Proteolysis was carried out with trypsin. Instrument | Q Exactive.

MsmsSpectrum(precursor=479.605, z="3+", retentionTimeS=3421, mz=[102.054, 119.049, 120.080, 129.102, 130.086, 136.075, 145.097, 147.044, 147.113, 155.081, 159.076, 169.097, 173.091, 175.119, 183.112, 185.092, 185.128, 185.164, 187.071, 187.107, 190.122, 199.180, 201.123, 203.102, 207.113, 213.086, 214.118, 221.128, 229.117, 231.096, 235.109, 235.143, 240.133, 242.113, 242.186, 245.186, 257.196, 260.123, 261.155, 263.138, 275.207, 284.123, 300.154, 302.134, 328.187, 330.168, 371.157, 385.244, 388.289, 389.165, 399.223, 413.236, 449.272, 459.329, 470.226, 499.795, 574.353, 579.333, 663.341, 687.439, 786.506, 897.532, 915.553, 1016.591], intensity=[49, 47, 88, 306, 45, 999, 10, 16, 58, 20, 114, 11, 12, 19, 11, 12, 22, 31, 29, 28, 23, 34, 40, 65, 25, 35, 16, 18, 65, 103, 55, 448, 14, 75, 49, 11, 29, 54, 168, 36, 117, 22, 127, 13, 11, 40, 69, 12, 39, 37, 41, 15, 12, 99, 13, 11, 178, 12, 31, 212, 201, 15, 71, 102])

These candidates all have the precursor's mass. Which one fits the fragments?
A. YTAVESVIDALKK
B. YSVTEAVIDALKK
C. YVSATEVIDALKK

Selected: C, YVSATEVIDALKK. Tally of matched b and y ions: 7 for A, 7 for B and 10 for C.

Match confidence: 99%
Peak labels: 136.075: imm. Y, 235.143: a2, 129.102: y1-H2O, 687.439: y6, 786.506: y7, 574.353: y5, 300.154: internal IDA, 275.207: y2, 159.076: internal SA, 231.096: internal TE, 1016.591: y9, 459.329: y4, 242.113: internal SAT-H2O, 915.553: y8, 203.102: internal TE-CO, 229.117: internal EV, 147.113: y1, 260.123: internal SAT, 242.186: internal LK, 102.054: imm. E, 130.086: y1-NH3, 399.223: internal VIDA, 201.123: internal EV-CO, 330.168: internal TEV, 388.289: y3, 389.165: internal SATE, 263.138: b2, 213.086: internal TE-H2O, 257.196: y2-H2O, 187.071: internal DA, 187.107: internal VS, 185.128: internal AL, 284.123: internal ATE-H2O, 155.081: internal AT-H2O, 413.236: internal IDAL, 897.532: y8-H2O, 302.134: internal ATE, 449.272: y8-H2O²⁺, 173.091: internal AT, 385.244: y7-NH3²⁺, 169.097: internal VS-H2O, 328.187: internal VID, 499.795: y9-H2O²⁺, 145.097: internal AT-CO